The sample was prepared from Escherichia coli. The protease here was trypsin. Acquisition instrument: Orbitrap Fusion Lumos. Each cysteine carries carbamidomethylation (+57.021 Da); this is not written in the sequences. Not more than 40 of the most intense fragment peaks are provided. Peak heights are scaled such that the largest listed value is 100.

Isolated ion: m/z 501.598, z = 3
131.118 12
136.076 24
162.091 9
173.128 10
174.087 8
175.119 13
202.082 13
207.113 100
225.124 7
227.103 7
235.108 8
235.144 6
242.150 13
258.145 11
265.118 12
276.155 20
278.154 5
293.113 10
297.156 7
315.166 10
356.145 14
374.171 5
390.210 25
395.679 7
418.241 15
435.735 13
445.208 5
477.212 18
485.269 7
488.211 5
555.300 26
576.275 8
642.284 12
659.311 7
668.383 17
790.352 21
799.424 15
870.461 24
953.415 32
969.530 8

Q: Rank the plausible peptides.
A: LQEYVAMLHTAAR (99%)

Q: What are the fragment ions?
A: 136.076 -> immonium Y | 175.119 -> y1 | 225.124 -> b2-17 | 242.150 -> b2 | 278.154 -> y5^2+ | 418.241 -> y4 | 435.735 -> y8^2+ | 485.269 -> y9^2+ | 555.300 -> y5 | 668.383 -> y6 | 799.424 -> y7 | 870.461 -> y8 | 969.530 -> y9